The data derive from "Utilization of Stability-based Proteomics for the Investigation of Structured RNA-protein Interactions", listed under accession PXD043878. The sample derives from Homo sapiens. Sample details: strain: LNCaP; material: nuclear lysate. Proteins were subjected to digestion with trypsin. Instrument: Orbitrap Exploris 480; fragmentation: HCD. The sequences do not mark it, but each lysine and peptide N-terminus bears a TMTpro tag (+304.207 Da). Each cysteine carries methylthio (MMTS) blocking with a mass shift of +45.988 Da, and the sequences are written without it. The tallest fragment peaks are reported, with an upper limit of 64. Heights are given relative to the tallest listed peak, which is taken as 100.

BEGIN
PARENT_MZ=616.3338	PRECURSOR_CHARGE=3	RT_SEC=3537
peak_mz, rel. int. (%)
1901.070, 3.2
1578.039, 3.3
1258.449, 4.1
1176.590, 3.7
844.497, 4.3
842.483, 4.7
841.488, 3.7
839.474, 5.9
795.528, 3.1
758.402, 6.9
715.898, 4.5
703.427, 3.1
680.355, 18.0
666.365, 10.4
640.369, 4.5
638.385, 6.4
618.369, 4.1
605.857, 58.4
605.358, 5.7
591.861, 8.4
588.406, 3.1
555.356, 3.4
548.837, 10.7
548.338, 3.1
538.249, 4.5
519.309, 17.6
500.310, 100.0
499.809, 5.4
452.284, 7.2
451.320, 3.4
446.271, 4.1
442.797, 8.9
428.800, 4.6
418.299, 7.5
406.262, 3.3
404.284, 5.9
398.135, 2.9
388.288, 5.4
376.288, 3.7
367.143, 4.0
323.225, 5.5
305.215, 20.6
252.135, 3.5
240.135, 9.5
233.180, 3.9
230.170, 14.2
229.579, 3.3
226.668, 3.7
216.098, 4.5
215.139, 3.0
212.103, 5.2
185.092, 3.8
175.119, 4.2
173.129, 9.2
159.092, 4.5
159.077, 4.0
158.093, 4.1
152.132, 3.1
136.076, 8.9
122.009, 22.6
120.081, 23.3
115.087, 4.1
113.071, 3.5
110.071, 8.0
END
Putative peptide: FKDPNCVGTVL
Est. probability: 0.98
Elemental formula: C70[13C]14H137N15[15N]4O22S2
Theoretical neutral mass: 1845.9978 Da
Precursor error: -9.9 ppm
Backbone bonds with an ion: 7 of 10
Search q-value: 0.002
From protein: DAZ-associated protein 1 (DAZAP1, Q96EP5)
Location: 58-68
Organism: Homo sapiens
Measured neutral mass: 1845.980 Da
Residues whose order the peaks leave open: V7-G8, T9-L11
Annotation: imm. F = 120.081, internal-GT = 159.077, internal-PN = 212.103, cleaved tag = 305.215, b2^2+ = 442.797, b1 = 452.284, b3^2+ = 500.310, internal-KD = 548.338, b4^2+ = 548.837, b5^2+ = 605.857, b6^2+ = 680.355, b8^2+ = 758.402